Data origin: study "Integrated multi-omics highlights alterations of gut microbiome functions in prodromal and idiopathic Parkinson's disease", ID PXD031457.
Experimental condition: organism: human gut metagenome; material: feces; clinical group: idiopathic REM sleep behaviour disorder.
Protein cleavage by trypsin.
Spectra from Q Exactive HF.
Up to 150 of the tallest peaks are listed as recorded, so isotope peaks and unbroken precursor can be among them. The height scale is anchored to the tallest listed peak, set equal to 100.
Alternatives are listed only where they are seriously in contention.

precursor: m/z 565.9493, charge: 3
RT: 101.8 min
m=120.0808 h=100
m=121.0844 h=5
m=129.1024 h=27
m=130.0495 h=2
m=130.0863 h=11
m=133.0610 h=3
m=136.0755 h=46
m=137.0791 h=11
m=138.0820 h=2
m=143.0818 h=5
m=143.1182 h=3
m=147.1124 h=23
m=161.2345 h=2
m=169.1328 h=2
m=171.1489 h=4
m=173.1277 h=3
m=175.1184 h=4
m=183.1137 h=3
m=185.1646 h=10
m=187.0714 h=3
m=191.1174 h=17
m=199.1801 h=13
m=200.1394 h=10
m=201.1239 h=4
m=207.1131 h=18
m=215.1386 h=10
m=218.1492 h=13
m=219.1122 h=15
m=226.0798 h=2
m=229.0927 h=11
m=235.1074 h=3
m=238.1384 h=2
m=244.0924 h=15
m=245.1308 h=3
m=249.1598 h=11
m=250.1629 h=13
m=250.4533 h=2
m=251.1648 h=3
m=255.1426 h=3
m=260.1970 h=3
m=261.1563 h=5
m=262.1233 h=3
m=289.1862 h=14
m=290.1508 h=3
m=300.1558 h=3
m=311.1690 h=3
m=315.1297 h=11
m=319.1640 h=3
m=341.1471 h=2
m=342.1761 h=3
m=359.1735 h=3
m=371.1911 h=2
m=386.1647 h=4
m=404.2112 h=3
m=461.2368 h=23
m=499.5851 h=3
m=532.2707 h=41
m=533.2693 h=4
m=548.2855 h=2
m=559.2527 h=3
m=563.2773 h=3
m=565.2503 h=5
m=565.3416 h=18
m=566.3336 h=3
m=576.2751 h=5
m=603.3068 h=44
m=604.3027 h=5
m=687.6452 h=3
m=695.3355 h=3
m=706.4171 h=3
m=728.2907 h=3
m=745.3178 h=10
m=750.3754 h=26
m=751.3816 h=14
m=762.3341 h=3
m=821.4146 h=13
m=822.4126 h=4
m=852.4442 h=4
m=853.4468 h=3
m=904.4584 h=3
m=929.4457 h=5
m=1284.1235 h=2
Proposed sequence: AYNNLGELAFAAGDAAK (0.99)
Mods: none
Formula: C75H114N20O25
Theoretical neutral mass: 1694.8264 Da
Error: -0.2 ppm
Matched intensity: 75%
Bond coverage: 12 of 16
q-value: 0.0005
Measured neutral mass: 1694.826 Da
Order not shown by the fragments: A1-Y2, N3-L5, G6-E7
Peak labels:
120.08  Imm-F
136.08  Imm-Y
603.31  y7+
532.27  y6+
129.10  y1-H2O+
750.38  y8+
147.11  y1+
461.24  y5+
207.11  a2+
191.12  internal AF-CO
219.11  internal AF
244.09  internal AGD
289.19  y3+
751.38  y8+ iso1
821.41  y9+
218.15  y2+
229.09  internal NN
137.08  Imm-Y iso1
315.13  internal AAGD
130.09  y1-NH3+
200.14  y2-H2O+
745.32  b7-NH3+
143.08  internal AA
576.28  b5+
121.08  Imm-F iso1
822.41  y9+ iso1
533.27  y6+ iso1
201.12  y2-NH3+
300.16  internal LGE
187.07  internal GE
235.11  b2+
342.18  internal NNL
762.33  b7+
290.15  internal AFA
559.25  b5-NH3+
404.21  y4+
371.19  internal GELA
138.08  Imm-Y iso2